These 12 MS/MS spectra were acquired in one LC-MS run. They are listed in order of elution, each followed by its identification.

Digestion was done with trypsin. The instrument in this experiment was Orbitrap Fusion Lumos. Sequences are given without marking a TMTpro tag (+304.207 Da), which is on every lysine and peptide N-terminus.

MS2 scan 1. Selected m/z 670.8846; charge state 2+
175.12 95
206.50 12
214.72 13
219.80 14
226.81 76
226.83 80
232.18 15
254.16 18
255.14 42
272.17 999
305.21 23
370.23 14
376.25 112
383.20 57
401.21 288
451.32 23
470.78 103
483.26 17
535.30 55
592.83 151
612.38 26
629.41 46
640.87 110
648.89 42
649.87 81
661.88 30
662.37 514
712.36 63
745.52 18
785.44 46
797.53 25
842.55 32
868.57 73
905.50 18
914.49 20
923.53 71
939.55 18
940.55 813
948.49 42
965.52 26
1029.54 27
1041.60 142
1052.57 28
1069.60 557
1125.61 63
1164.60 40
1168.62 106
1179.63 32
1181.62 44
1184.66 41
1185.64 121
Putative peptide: APRPVDEPR
Estimated confidence: 98%
Modified residues: only the fixed ones
Assignments: 272.17 y2, 940.55 b6, 1069.60 b7, 662.37 precursor-NH3^2+, 401.21 y3, 1041.60 a7, 376.25 b1, 470.78 b6^2+, 175.12 y1, 923.53 b6-NH3, 712.36 y6, 383.20 y3-H2O, 535.30 b7^2+, 629.41 b3, 255.14 y2-NH3, 948.49 y8-NH3, 661.88 precursor-H2O^2+, 1052.57 b7-NH3, 965.52 y8, 612.38 b3-NH3, 305.21 cleaved tag, 254.16 y2-H2O, 483.26 y8^2+

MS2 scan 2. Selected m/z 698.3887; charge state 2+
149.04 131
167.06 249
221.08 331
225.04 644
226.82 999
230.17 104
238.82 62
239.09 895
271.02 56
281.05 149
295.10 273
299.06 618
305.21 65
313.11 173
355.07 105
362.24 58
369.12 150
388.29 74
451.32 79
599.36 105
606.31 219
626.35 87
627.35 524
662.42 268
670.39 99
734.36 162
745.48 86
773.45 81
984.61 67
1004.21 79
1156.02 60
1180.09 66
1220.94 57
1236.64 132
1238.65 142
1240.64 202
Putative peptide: GEDQPNK
Estimated confidence: 90%
Modified residues: only the fixed ones
Assignments: 662.42 y3, 606.31 b3, 734.36 b4, 773.45 y4-NH3, 451.32 y1, 305.21 cleaved tag, 362.24 b1

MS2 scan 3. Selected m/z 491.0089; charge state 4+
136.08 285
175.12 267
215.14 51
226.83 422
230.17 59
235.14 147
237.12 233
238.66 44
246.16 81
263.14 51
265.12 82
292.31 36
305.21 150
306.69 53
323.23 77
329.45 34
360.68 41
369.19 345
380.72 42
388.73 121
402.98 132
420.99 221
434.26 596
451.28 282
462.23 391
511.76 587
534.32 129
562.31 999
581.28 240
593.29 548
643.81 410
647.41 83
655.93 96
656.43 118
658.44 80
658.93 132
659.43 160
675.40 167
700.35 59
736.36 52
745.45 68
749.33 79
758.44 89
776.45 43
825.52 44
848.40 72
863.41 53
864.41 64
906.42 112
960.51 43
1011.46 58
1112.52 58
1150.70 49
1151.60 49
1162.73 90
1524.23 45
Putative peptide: EQITYVADRPGHDR
Estimated confidence: 99%
Modified residues: only the fixed ones
Assignments: 562.31 b2, 434.26 b1, 511.76 y9^2+, 593.29 y10^2+, 643.81 y11^2+, 462.23 y8^2+, 369.19 y6^2+, 136.08 immonium Y, 175.12 y1, 581.28 y5, 237.12 internal TY-CO, 675.40 b3, 305.21 cleaved tag, 235.14 internal YV-CO, 534.32 a2, 906.42 y8-NH3, 758.44 b4-H2O, 647.41 a3, 265.12 internal TY, 700.35 y12^2+, 215.14 internal IT, 263.14 internal YV, 776.45 b4, 360.68 y6-NH3^2+

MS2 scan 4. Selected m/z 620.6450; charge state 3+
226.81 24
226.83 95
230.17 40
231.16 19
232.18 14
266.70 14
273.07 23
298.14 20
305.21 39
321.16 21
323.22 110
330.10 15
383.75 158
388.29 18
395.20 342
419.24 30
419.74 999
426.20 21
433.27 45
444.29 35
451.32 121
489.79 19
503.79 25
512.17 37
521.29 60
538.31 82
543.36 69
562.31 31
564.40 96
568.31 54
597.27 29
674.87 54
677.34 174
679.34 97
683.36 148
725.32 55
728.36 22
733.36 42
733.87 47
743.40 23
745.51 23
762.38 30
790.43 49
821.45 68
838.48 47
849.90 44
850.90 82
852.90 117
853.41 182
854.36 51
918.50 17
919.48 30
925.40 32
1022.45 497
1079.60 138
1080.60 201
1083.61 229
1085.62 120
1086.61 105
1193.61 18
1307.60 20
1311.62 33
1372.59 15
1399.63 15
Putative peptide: RVYDPAEQSDGYR
Estimated confidence: 99%
Modified residues: only the fixed ones
Assignments: 419.74 b4^2+, 1022.45 y9, 395.20 y3, 543.36 b2-NH3, 821.45 b4-NH3, 725.32 y6, 568.31 b7^2+, 854.36 y7, 733.87 b10^2+ iso1, 838.48 b4, 733.36 b10^2+, 305.21 cleaved tag, 925.40 y8, 597.27 y5, 503.79 b6^2+, 426.20 internal PAEQ, 321.16 y2-NH3, 298.14 internal PAE, 231.16 b1^2+, 918.50 b5-NH3

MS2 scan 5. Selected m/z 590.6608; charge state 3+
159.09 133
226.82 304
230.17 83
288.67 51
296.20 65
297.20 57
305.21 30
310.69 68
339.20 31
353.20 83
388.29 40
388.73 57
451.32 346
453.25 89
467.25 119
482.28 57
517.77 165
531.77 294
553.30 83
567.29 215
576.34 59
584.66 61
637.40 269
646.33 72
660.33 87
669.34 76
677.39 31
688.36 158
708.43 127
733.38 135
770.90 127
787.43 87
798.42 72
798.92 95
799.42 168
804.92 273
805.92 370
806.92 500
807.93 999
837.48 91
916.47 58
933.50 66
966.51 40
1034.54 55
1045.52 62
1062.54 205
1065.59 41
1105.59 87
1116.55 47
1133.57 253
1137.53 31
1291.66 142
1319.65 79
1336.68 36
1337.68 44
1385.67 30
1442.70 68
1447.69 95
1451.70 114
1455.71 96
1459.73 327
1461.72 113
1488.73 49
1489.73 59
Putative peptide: RDEVEEAWK
Estimated confidence: 99%
Modified residues: only the fixed ones
Assignments: 451.32 y1, 531.77 b6^2+, 637.40 y2, 1133.57 b7, 567.29 b7^2+, 1062.54 b6, 688.36 b3-NH3, 1291.66 a8, 159.09 immonium W, 708.43 y3, 467.25 b5^2+, 837.48 y4, 787.43 b4-NH3, 660.33 b8^2+, 353.20 b3^2+, 1319.65 b8, 646.33 y8-H2O^2+, 310.69 y2-NH3^2+, 933.50 b5, 1045.52 b6-NH3, 584.66 precursor-H2O^3+, 576.34 b2, 916.47 b5-NH3, 1034.54 a6, 288.67 b2^2+, 1116.55 b7-NH3, 1065.59 y6, 966.51 y5, 677.39 a3, 305.21 cleaved tag

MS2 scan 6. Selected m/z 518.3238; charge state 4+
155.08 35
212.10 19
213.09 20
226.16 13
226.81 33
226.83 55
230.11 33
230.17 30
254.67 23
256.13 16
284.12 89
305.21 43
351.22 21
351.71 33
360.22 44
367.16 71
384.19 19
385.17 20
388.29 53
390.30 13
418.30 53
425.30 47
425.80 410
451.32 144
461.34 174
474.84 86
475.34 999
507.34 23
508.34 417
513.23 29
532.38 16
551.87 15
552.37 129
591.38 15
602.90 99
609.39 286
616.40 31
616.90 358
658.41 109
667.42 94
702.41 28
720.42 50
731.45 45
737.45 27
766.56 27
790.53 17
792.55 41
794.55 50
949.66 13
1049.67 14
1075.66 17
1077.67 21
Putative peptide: LKVPGETQTGK
Estimated confidence: 99%
Modified residues: only the fixed ones
Assignments: 475.34 b3^2+, 508.34 y2, 425.80 b2^2+, 616.90 b6^2+, 609.39 y3, 451.32 y1, 552.37 b5^2+, 658.41 b7-H2O^2+, 667.42 b7^2+, 284.12 internal PGE, 418.30 b1, 720.42 y4-NH3, 731.45 b8^2+, 360.22 y4-H2O^2+, 305.21 cleaved tag, 155.08 internal PG, 230.11 internal TQ, 513.23 internal PGETQ, 737.45 y4, 254.67 y2^2+, 385.17 internal PGET, 212.10 internal TQ-H2O, 532.38 internal KV, 591.38 y3-H2O, 226.16 y1^2+, 390.30 a1

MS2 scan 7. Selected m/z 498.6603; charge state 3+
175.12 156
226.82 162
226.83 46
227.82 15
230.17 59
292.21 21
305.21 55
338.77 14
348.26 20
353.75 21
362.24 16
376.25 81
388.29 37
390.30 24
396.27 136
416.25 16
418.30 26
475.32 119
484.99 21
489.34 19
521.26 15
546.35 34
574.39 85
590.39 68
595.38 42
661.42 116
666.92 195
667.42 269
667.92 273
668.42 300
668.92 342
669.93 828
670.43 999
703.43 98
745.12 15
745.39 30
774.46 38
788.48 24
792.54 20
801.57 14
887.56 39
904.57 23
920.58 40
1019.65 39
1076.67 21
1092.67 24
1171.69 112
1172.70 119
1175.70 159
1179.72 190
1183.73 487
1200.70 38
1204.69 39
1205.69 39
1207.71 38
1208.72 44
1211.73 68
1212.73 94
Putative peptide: AVVEALKR
Estimated confidence: 90%
Modified residues: only the fixed ones
Assignments: 175.12 y1, 396.27 y4^2+, 475.32 b2, 703.43 b4, 574.39 b3, 376.25 b1, 590.39 y2-NH3, 305.21 cleaved tag, 920.58 y5, 1019.65 y6, 887.56 b6, 774.46 b5, 348.26 a1

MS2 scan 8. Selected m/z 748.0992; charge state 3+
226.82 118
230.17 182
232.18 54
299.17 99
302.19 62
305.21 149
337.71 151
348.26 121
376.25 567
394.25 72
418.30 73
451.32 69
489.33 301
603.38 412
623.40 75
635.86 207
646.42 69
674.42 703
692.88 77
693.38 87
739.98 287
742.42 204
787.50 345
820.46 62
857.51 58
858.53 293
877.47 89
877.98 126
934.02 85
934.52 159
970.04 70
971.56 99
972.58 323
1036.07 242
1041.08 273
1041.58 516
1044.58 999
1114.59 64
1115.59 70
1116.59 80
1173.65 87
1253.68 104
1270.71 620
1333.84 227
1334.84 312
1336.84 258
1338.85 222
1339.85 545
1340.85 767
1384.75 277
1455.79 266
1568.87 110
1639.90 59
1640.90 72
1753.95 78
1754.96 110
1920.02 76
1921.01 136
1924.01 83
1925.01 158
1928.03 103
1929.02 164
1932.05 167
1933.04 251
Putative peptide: AINALANPTTNSYKR
Estimated confidence: 99%
Modified residues: only the fixed ones
Assignments: 674.42 b4, 1270.71 y8, 376.25 b1, 603.38 b3, 787.50 b5, 972.58 b7, 489.33 b2, 858.53 b6, 1384.75 y9, 1455.79 y10, 635.86 y8^2+, 742.42 precursor-NH3^3+, 934.52 y14^2+ iso1, 305.21 cleaved tag, 877.98 y13^2+ iso1, 348.26 a1, 1754.96 y13 iso1, 1568.87 y11, 1253.68 y8-NH3, 971.56 y5, 299.17 internal INA, 877.47 y13^2+, 1173.65 y7, 693.38 y9^2+ iso1, 934.02 y14^2+, 1753.95 y13, 692.88 y9^2+, 1640.90 y12 iso1, 646.42 a4, 820.46 y12^2+, 1639.90 y12, 857.51 y4

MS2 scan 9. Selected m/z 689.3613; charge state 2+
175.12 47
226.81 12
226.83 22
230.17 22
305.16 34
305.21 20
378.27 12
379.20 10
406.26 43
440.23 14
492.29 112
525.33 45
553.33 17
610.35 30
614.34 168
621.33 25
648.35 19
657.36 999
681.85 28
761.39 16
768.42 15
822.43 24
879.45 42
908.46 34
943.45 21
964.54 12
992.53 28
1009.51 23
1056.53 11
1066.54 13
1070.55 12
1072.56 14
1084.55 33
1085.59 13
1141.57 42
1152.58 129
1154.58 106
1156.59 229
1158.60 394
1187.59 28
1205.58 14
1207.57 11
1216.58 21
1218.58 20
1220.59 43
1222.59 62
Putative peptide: TFGM[Oxidation]EGLFR
Estimated confidence: 90%
Modified residues: oxidation on M4
Assignments: 657.36 precursor-CH4SO^2+, 492.29 y4, 175.12 y1, 525.33 a2, 406.26 b1, 879.45 b6-CH4SO, 305.16 y2-NH3, 908.46 y8-CH4SO, 610.35 b3, 992.53 b7-CH4SO, 621.33 y5, 822.43 b5-CH4SO, 943.45 b6, 305.21 cleaved tag, 553.33 b2, 761.39 y7-CH4SO, 378.27 a1, 1056.53 b7

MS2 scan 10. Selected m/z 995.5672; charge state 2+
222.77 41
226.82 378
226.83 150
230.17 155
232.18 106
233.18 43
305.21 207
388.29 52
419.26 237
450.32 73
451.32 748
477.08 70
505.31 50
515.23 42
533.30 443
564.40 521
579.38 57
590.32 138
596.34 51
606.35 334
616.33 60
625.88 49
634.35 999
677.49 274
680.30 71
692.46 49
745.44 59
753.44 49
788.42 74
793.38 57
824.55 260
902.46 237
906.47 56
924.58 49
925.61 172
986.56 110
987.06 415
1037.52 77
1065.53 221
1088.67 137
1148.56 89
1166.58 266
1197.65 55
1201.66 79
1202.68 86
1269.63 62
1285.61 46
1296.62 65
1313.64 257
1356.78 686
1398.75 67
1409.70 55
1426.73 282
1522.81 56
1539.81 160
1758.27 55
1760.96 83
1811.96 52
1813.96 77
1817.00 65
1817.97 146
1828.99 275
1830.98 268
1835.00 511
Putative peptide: NNTPGNYTFILK
Estimated confidence: 99%
Modified residues: only the fixed ones
Assignments: 634.35 b3, 451.32 y1, 1356.78 y9, 564.40 y2, 533.30 b2, 987.06 precursor-NH3^2+, 606.35 a3, 1426.73 b10, 677.49 y3, 1166.58 b8, 824.55 y4, 1313.64 b9, 902.46 b6, 419.26 b1, 1065.53 b7, 305.21 cleaved tag, 925.61 y5, 1539.81 b11, 1088.67 y6, 986.56 precursor-H2O^2+, 1148.56 b8-H2O, 788.42 b5, 680.30 internal PGNYTF, 1296.62 b9-NH3, 616.33 b3-H2O, 1409.70 b10-NH3, 505.31 a2

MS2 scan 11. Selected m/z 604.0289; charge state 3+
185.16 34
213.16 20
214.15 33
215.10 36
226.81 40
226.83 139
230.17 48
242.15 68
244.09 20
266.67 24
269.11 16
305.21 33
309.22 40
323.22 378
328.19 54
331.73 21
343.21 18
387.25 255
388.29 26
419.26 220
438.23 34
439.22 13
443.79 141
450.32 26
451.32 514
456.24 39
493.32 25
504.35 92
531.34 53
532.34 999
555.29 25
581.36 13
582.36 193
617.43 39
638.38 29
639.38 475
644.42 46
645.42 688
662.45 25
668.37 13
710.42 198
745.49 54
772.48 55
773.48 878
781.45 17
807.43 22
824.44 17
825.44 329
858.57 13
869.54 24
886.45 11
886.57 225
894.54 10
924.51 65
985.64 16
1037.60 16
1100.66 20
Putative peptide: NIIQLVDAGMK
Estimated confidence: 99%
Modified residues: only the fixed ones
Assignments: 532.34 b2, 773.48 b4, 645.42 b3, 451.32 y1, 639.38 y3, 825.44 y5, 886.57 b5, 419.26 b1, 710.42 y4, 582.36 y2, 504.35 a2, 242.15 internal IQ, 924.51 y6, 745.49 a4, 328.19 internal LVD, 456.24 internal QLVD, 617.43 a3, 215.10 internal VD, 185.16 internal LV-CO, 214.15 internal IQ-CO, 305.21 cleaved tag, 869.54 b5-NH3, 807.43 y5-H2O, 213.16 internal LV, 244.09 internal DAG, 1100.66 b7, 985.64 b6, 1037.60 y7, 858.57 a5

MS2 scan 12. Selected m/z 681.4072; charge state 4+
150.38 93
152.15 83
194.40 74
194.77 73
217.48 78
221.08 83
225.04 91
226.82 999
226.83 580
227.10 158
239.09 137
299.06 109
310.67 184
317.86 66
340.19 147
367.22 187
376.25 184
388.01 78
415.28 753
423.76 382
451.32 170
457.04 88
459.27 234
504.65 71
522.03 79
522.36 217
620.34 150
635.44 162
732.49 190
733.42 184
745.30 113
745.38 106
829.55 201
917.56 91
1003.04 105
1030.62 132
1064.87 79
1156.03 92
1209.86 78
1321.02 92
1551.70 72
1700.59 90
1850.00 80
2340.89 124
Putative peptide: APM[Oxidation]ILALANPEPEILPPLAK
Estimated confidence: 99%
Modified residues: oxidation on M3
Assignments: 415.28 y5^2+, 522.36 y2, 829.55 y5, 732.49 y4, 376.25 b1, 733.42 b4, 451.32 y1, 635.44 y3, 620.34 b3, 340.19 internal PEI, 1030.62 b7, 917.56 b6